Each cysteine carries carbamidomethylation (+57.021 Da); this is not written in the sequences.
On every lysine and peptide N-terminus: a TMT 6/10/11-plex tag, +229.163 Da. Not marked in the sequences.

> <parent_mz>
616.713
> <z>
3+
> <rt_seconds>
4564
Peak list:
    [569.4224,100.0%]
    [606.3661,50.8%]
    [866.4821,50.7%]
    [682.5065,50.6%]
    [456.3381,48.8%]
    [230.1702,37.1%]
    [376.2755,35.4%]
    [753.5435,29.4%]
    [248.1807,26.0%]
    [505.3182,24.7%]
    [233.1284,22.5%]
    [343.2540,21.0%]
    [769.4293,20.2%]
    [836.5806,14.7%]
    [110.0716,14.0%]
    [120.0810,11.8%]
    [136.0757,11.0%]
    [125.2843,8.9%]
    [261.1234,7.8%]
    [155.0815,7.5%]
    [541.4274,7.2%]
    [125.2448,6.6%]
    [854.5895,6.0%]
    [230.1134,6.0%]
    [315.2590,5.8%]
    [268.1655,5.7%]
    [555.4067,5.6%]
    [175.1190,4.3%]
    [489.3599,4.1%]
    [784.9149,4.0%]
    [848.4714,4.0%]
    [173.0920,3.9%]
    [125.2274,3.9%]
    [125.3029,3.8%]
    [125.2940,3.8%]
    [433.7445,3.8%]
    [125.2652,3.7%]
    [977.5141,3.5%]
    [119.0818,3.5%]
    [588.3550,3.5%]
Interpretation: LLIIATQPYTEK
Reliability: near certain
Modifications: only the fixed ones; Elemental formula: C81[13C]8H148N16[15N]2O23; Calculated mass: 1847.1174 Da; Share of listed intensity explained: 84%; Cleavages seen: 11 of 11; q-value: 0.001; Precursor neutral mass: 1847.117 Da; Residues the ladder does not order: none
Interpreted peaks: 136.08 imm(Y) | 155.08 AT-H2O internal | 173.09 AT internal | 230.11 TQ internal | 230.17 whole tag | 233.13 PY-CO internal | 261.12 PY internal | 315.26 a1 | 343.25 b1 | 376.28 y1 | 433.74 y5 2+ | 456.34 b2 | 505.32 y2 | 541.43 a3 | 569.42 b3 | 588.36 y3-H2O | 606.37 y3 | 682.51 b4 | 753.54 b5 | 769.43 y4 | 836.58 b6-H2O | 848.47 y5-H2O | 854.59 b6 | 866.48 y5 | 977.51 y6-NH3

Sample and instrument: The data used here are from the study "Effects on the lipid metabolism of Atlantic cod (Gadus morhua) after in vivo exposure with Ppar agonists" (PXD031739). This one is from Gadus morhua. Sample details: material: liver. The enzyme used for digestion was trypsin. Note that the data were acquired on Q Exactive with HCD fragmentation.